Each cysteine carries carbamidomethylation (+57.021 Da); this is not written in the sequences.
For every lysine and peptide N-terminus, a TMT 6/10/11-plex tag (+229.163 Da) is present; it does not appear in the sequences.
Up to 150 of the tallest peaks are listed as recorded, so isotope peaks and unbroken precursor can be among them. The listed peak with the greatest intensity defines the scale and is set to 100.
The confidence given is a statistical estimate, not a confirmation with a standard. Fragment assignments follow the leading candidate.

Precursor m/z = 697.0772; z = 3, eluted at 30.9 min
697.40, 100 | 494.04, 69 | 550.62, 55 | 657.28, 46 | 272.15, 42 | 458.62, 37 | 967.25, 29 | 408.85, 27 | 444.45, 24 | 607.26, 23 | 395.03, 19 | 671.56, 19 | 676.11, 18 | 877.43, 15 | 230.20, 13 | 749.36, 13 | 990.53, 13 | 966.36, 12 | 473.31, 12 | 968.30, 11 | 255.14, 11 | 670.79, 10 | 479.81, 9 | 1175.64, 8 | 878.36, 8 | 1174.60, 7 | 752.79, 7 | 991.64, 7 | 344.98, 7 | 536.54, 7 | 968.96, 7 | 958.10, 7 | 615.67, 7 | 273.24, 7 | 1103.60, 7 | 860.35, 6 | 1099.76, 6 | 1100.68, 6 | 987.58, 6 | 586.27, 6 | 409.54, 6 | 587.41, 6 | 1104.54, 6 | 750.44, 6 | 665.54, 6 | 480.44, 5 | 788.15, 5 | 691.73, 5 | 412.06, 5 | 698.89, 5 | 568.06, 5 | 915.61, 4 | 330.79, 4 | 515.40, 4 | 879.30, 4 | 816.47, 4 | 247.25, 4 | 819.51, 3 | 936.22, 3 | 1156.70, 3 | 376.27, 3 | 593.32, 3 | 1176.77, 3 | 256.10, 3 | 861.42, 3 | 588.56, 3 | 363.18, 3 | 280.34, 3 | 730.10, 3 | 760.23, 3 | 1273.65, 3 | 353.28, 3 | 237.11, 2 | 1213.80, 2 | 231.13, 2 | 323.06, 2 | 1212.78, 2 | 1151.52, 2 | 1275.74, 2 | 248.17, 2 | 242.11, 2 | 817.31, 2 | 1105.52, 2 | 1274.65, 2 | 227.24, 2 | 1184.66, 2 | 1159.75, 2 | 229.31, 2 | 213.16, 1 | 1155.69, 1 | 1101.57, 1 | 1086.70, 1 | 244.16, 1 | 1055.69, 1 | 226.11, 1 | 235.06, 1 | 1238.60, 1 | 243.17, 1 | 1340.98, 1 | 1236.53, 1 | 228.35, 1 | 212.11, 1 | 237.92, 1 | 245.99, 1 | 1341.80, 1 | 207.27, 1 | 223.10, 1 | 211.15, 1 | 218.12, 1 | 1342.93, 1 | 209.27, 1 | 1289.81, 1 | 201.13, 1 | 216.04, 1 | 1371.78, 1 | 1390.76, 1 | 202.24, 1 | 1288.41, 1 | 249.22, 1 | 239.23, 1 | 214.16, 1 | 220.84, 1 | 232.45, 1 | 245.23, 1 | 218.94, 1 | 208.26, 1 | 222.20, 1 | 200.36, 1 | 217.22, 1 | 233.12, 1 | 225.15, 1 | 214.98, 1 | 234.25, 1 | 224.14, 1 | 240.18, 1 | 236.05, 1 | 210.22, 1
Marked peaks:
272.15	y(2) +PR
515.40	y(4) +NE
586.27	y(5) +A
749.36	y(6) +Y
877.43	y(7) +Q
990.53	y(8) +I
1103.60	y(9) +L
1174.60	y(10) +A
1273.65	y(11) +V
344.98	b(2)^2 +KT
816.47	b(3) +Q
408.85	b(3)^2
915.61	b(4) +V
458.62	b(4)^2
494.04	b(5)^2 +A
1099.76	b(6) +L
550.62	b(6)^2
1212.78	b(7) +I
607.26	b(7)^2
670.79	b(8)^2 +Q
752.79	b(9)^2 +Y
788.15	b(10)^2 +A
958.10	b(13)^2 +NEP
255.14	y(2)-NH3
860.35	y(7)-NH3
750.44	y(6) 13C
817.31	b(3) 13C
861.42	y(7)-NH3 13C
878.36	y(7) 13C
991.64	y(8) 13C
1104.54	y(9) 13C
1274.65	y(11) 13C
Best hit: KTQVALIQYANEPR (99%)
PTMs: only the fixed ones
Precursor mass error: +0.0 ppm
Matched intensity: 45%
Backbone bonds with an ion: 11 of 13
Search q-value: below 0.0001
Protein match: Integrin alpha-2 (Itga2, Q62469)
Organism: Mus musculus
Order taken from the database: K1-T2, N11-E12

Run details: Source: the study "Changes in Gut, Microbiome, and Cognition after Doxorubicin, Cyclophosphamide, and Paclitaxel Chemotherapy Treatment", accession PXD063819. Species of origin: Mus musculus. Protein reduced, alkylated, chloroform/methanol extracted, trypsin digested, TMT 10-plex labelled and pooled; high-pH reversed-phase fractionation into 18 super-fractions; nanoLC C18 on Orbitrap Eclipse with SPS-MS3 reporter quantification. The sample was digested using trypsin. Mass spectrometer used: Orbitrap Eclipse. Fragment masses are of low resolution, good to about 0.5 m/z.